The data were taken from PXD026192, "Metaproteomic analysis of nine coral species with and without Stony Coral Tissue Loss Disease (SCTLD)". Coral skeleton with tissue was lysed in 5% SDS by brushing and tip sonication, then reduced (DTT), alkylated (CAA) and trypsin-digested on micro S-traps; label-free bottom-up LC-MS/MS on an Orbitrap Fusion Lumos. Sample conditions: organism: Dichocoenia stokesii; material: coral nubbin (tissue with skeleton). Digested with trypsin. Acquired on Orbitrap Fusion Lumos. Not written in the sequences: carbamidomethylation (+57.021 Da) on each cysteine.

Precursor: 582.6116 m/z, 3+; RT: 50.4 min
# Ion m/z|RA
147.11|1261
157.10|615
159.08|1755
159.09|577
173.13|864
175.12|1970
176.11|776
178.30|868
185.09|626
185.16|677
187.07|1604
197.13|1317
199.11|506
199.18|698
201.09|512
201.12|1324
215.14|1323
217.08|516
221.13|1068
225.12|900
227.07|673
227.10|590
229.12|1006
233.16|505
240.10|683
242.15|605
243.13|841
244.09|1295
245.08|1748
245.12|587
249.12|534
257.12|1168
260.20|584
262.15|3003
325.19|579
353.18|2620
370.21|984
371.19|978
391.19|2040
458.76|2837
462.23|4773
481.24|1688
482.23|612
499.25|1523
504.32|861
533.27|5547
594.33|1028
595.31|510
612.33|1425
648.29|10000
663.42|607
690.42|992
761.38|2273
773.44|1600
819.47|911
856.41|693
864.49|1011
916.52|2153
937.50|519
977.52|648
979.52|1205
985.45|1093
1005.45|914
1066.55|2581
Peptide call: ELQQIEDELDAAESR [firm]
PTMs: none
Chemical formula: C71H116N20O31
Theoretical neutral mass: 1744.8115 Da
Matched intensity: 66%
Backbone bonds with an ion: 13 of 14
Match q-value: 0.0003
Precursor neutral mass: 1744.813 Da
Ions assigned: 159.08 = DA-CO internal, 175.12 = y1, 187.07 = DA internal, 201.09 = AE internal, 201.12 = LD-CO internal, 215.14 = a2, 217.08 = ES internal, 225.12 = b2-H2O, 227.07 = ED-H2O internal, 229.12 = LD internal, 242.15 = LQ internal, 243.13 = b2, 245.08 = ED internal, 245.12 = y2-NH3, 257.12 = QQ internal, 262.15 = y2, 353.18 = b3-H2O, 370.21 = LQQ internal, 371.19 = b3, 391.19 = y3, 462.23 = y4, 481.24 = b4-H2O, 482.23 = b4-NH3, 499.25 = b4, 533.27 = y5, 594.33 = b5-H2O, 595.31 = b5-NH3, 612.33 = b5, 648.29 = y6, 761.38 = y7, 856.41 = b7, 985.45 = b8, 1005.45 = y9